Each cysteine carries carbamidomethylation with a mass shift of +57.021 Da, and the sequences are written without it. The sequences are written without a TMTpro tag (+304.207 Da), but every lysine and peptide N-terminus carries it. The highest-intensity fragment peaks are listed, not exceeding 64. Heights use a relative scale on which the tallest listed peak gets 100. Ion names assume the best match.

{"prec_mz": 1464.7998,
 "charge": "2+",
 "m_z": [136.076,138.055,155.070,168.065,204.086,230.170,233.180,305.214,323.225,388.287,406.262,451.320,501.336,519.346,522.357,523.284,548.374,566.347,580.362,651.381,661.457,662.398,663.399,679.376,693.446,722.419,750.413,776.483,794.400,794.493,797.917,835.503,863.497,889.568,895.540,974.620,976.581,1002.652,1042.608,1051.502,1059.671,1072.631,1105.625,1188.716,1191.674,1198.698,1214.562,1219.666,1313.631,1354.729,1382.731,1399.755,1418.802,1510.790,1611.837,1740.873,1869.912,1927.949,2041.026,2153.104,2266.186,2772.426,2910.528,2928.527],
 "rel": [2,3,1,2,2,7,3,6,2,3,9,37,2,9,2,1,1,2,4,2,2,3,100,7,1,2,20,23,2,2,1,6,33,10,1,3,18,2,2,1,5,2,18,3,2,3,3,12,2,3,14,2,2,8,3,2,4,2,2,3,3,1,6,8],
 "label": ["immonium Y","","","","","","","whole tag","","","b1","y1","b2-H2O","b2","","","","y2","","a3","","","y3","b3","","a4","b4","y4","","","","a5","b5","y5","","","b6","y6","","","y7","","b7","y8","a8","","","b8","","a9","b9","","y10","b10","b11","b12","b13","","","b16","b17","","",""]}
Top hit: TICAILENYQTEEGIIIPDK
Probability correct: 0.99
Elemental formula: C118[13C]14H216N26[15N]4O41S; Monoisotopic mass: 2927.5811 Da; Precursor error: +1.3 ppm; Protein's organism: Python bivittatus

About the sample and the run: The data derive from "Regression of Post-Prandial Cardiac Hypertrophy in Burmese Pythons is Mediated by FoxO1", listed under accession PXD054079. Organism: Python bivittatus. Recorded for this sample: material: heart ventricle tissue; mixed: pooled feeding timepoints (TMT multiplex). The peptides come from proteins digested with trypsin. The instrument was Q Exactive HF-X. Charge deconvolution was applied to those fragments whose charge was readable.